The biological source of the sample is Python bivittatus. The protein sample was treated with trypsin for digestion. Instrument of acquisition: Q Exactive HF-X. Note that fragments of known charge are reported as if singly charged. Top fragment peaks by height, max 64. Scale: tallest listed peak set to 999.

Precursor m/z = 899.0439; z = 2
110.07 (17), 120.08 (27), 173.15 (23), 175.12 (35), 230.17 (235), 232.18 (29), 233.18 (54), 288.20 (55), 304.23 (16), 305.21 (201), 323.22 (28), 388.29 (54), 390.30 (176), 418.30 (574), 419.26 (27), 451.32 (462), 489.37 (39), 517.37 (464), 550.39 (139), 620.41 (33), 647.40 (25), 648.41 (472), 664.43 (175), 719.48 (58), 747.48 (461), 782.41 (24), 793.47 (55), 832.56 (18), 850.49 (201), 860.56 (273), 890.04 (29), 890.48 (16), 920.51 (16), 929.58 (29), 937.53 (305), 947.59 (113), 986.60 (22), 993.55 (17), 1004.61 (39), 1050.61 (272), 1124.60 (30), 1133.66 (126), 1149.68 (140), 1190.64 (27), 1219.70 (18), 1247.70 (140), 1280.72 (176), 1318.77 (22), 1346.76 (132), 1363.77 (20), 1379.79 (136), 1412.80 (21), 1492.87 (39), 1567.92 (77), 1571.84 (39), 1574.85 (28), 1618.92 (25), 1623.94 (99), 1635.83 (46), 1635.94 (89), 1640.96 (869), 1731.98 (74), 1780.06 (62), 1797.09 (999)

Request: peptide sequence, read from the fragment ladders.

In neutral form, the 2+ precursor at m/z 899.0439 has a mass of 1796.073 Da.

Starting from water plus a proton (19.018), the y series reads from the C-terminus:
y1 451.32: +432.30 = K(+304.21)
y2 550.39: +99.07 = V
y3 664.43: +114.04 = N
y4 793.47: +129.04 = E
y5 850.49: +57.02 = G
y6 937.53: +87.04 = S
y7 1050.61: +113.08 = L/I
y8 1149.68: +99.07 = V
y9 1280.72: +131.04 = M
y10 1379.79: +99.07 = V
Step from the last y ion to MH+: 417.29 = L/I with the terminal +304.21

Start at 1.007 (a proton) and follow the b series from the N-terminus:
b1 418.30: +417.29 = L/I with the terminal +304.21
b2 517.37: +99.07 = V
b3 648.41: +131.04 = M
b4 747.48: +99.07 = V
b5 860.56: +113.08 = L/I
b6 947.59: +87.03 = S
b7 1004.61: +57.02 = G
b8 1133.66: +129.05 = E
b9 1247.70: +114.04 = N
b10 1346.76: +99.06 = V
Final b -> MH+ less water: 432.31 = K(+304.21)

For the matched peptide, [+304.2071]-LVMVLSGENVK[+304.2071], the calculated mass is 1796.073 Da. The steps do not tell L from I, so the letters chosen there are not shown by the ladders.

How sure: 99%
Ions assigned: 1797.09 = prec+, 418.30 = b1+, 648.41 = b3+, 517.37 = b2+, 451.32 = y1+, 747.48 = b4+, 937.53 = y6+, 860.56 = b5+, 1050.61 = y7+, 850.49 = y5+, 305.21 = tag ion, 390.30 = a1+, 1280.72 = y9+, 664.43 = y3+, 1247.70 = b9+, 1149.68 = y8+, 550.39 = y2+, 1379.79 = y10+, 1346.76 = b10+, 1133.66 = b8+, 947.59 = b6+, 719.48 = a4+, 793.47 = y4+, 489.37 = a2+, 1004.61 = b7+, 620.41 = a3+, 929.58 = b6-H2O+, 890.04 = prec-H2O++, 647.40 = y3-NH3+, 986.60 = b7-H2O+, 1318.77 = a10+, 832.56 = a5+, 1219.70 = a9+, 920.51 = y6-NH3+